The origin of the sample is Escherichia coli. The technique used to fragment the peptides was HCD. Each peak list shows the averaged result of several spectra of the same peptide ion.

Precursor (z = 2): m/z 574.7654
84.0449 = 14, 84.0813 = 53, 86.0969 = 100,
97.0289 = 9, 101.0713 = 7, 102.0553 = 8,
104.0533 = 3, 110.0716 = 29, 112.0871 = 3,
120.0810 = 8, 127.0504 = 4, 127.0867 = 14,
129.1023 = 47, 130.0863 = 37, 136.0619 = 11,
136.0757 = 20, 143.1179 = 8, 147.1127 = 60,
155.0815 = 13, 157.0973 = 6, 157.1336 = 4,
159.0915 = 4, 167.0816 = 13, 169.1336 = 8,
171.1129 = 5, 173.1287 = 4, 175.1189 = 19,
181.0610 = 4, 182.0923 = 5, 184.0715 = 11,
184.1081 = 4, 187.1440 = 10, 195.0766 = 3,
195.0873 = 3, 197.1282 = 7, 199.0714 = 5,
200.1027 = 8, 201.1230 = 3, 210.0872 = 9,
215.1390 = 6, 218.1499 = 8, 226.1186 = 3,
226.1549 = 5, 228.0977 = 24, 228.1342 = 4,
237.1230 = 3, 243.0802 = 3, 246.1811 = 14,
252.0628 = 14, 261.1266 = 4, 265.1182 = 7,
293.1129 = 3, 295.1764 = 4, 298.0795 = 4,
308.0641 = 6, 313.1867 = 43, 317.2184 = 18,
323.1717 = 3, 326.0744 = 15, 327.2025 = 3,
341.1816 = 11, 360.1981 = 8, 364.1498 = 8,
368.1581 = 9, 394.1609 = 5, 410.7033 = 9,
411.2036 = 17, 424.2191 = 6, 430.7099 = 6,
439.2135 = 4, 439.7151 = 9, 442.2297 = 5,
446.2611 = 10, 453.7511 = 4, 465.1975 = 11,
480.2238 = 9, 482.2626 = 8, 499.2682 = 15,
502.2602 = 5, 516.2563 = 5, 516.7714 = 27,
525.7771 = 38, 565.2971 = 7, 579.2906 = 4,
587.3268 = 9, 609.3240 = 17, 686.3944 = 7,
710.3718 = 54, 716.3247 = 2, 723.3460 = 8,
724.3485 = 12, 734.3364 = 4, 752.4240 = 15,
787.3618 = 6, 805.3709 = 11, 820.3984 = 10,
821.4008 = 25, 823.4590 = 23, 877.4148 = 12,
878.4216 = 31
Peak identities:
84.0449 → E-H2O immonium
84.0813 → K-NH3 immonium
86.0969 → L/I immonium
102.0553 → E immonium
127.0504 → b2-H2O
129.1023 → y1-H2O
130.0863 → y1-NH3
136.0757 → Y immonium
147.1127 → y1
228.0977 → b3-H3PO4
246.1811 → y2
298.0795 → a3
308.0641 → b3-H2O
317.2184 → y3
326.0744 → b3
341.1816 → b4-H3PO4
364.1498 → int. YEA
394.1609 → int. TYE
442.2297 → b5-H3PO4
446.2611 → y4
453.7511 → y8-H3PO4(2+)
465.1975 → int. TYEA
482.2626 → y9-H3PO4(2+)
525.7771 → prec-H3PO4(2+)
609.3240 → y5
710.3718 → y6
734.3364 → b7-H3PO4
805.3709 → b8-H3PO4
823.4590 → y7
Proposed peptide: SGT(ph)LTYEAVK, tentative; S(ph)GTLTYEAVK, tentative
Positional isomers that this scan does not fully resolve.
Source protein: Succinate--CoA ligase [ADP-forming] subunit alpha (sucD, P0AGE9) | Organism: Escherichia coli